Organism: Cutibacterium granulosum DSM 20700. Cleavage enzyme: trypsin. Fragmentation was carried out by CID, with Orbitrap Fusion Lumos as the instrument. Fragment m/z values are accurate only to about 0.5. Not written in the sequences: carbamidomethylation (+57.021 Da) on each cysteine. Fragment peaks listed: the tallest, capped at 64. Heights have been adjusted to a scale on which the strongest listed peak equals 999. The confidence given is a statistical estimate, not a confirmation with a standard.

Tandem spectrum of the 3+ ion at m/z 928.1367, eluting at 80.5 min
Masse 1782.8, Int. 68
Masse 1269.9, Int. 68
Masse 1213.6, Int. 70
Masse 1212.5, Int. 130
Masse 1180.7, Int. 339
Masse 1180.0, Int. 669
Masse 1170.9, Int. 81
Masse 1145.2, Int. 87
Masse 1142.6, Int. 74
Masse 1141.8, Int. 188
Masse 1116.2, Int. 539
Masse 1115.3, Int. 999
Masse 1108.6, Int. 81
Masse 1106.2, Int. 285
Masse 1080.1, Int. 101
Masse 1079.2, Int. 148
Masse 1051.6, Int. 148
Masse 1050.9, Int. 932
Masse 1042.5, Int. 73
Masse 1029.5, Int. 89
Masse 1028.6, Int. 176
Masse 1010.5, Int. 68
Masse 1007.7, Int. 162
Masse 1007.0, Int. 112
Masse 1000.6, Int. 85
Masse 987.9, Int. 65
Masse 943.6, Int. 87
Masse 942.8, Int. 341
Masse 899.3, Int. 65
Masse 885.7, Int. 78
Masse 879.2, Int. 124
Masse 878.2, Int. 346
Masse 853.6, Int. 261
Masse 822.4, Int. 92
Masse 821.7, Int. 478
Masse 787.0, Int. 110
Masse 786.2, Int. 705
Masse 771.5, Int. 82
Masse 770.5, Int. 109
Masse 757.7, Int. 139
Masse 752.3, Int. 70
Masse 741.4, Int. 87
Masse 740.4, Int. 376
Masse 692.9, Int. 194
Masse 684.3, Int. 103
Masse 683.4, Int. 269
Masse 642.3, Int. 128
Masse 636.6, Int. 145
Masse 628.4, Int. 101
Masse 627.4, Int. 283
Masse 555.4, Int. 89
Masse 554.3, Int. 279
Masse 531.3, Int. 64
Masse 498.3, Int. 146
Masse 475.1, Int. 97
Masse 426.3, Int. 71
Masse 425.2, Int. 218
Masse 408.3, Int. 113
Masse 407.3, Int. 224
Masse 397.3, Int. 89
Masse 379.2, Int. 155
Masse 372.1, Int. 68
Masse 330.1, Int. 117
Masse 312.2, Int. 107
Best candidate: [Gln->pyro-Glu]-QLSLEESEELAGEIRDFLIEHVSR
Reliability: 99%
Formula: C121H192N32O43 | Cleavages seen: 17 of 23 | Protein match: 1-deoxy-D-xylulose-5-phosphate synthase (dxs, U1FGB3) | Location: 15-38 | Precursor neutral mass: 2781.388 Da
Fragment matches: 498.3 y_4, 627.4 y_5 +E, 740.4 y_6 +I, 853.6 y_7 +L, 1000.6 y_8 +F, 636.6 y_10++ +RD, 692.9 y_11++ +I, 757.7 y_12++ +E, 786.2 y_13++ +G, 821.7 y_14++ +A, 878.2 y_15++ +L, 942.8 y_16++ +E, 1007.0 y_17++ +E, 1050.9 y_18++ +S, 1115.3 y_19++ +E, 1180.0 y_20++ +E, 312.2 b_3 +[Gln->pyro-Glu]-QLS, 425.2 b_4 +L, 554.3 b_5 +E, 683.4 b_6 +E, 770.5 b_7 +S, 899.3 b_8 +E, 1028.6 b_9 +E, 1141.8 b_10 +L, 1212.5 b_11 +A, 1269.9 b_12 +G, 1782.8 b_16, 1106.2 y_19-H2O++, 407.3 b_4-H2O, 752.3 b_7-H2O, 1010.5 b_9-H2O, 397.3 a_4, 426.3 b_4 iso1, 555.4 b_5 iso1, 628.4 y_5 iso1, 684.3 b_6 iso1, 741.4 y_6 iso1, 1029.5 b_9 iso1, 1213.6 b_11 iso1